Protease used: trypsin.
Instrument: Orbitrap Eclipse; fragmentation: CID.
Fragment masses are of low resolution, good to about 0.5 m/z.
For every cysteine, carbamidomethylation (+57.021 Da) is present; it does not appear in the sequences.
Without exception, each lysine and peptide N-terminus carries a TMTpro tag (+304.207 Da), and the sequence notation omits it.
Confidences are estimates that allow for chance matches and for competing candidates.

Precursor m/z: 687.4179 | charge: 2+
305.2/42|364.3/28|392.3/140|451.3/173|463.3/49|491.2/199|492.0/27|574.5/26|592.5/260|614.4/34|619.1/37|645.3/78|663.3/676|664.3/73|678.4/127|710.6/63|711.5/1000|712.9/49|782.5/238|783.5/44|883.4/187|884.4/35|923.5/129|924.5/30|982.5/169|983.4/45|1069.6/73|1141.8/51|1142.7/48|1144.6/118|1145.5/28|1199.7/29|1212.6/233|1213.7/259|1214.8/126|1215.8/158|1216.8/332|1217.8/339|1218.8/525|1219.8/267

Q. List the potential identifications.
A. {"SVTAPYK": "99%"}

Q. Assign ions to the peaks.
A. 711.5: y3 | 663.3: b4 | 592.5: b3 | 782.5: y4 | 491.2: b2 | 883.4: y5 | 451.3: y1 | 982.5: y6 | 392.3: b1 | 923.5: b6 | 678.4: precursor-H2O++ | 645.3: b4-H2O | 664.3: b4 M+1 | 463.3: a2 | 983.4: y6 M+1 | 783.5: y4 M+1 | 884.4: y5 M+1 | 614.4: y2 | 924.5: b6 M+1 | 364.3: a1 | 574.5: b3-H2O

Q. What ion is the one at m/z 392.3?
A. m/z 392.3 = b1; the first residue (S), charge 1+.

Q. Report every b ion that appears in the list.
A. b1, b2, b3, b4 and b6.

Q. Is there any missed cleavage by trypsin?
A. No site was missed.

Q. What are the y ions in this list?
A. y1, y2, y3, y4, y5 and y6.